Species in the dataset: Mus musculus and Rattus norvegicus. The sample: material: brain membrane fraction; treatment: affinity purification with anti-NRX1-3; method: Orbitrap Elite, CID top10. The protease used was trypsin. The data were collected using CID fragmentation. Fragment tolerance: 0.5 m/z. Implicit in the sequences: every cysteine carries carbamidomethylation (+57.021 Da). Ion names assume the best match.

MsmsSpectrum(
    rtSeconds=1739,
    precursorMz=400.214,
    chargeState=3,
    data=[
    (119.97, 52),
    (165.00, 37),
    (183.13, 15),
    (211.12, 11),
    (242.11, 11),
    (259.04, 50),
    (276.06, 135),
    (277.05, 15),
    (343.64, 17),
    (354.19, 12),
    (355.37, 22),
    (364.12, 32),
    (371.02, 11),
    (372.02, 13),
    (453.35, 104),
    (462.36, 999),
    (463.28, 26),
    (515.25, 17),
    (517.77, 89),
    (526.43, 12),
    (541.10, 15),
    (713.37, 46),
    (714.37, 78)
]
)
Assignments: 259.04 (b2-NH3); 276.06 (b2); 453.35 (y8-H2O++); 462.36 (y8++); 713.37 (y6)
Possible peptides:
1. FQPLTAEQHK - 0.90
Chemical formula: C54H83N15O16
Monoisotopic mass: 1197.6142 Da
Intensity explained: 73%
Order taken from the database: F1-Q2, P3-L4, T5-K10